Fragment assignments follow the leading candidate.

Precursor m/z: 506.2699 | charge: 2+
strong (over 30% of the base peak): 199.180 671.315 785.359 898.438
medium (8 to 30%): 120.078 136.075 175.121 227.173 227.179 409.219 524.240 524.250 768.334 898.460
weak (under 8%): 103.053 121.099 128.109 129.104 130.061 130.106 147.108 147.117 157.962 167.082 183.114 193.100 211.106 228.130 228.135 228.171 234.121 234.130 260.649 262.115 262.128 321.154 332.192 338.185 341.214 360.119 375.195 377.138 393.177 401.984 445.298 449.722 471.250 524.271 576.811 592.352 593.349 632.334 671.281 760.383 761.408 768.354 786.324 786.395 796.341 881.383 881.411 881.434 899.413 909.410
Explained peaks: 175.121 [y1]; 338.185 [y2]; 409.219 [y3]; 524.250 [y4]; 671.315 [y5]; 785.359 [y6]; 393.177 [y6^2]; 898.438 [y7]; 449.722 [y7^2]; 227.173 [b2]; 341.214 [b3]; 321.154 [y2-NH3]; 768.334 [y6-NH3]; 881.411 [y7-NH3]; 471.250 [b4-NH3]; 199.180 [a2]; 228.135 [internal-LN]; 234.121 [internal-NF-CO]; 262.115 [internal-NF]; 136.075 [imm(Y)]
Peptide call: ILNFDAYR
ID confidence: 0.99
Mods: none
Molecular formula: C47H70N12O13
Monoisotopic mass: 1010.5185 Da
Backbone bonds with an ion: 7 of 7
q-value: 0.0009
Precursor neutral mass: 1010.525 Da

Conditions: Taxonomy: Vitis vinifera. The study optimises a vacuum-infiltration-centrifugation method to extract apoplastic fluid from grapevine leaves for simultaneous proteome and metabolome profiling. Two cultivars, Trincadeira and Regent, were sampled from clonal plants. Proteins were fractionated by 1D gel and digested in-gel. The proteins underwent trypsin digestion. Spectra were acquired on TripleTOF 6600.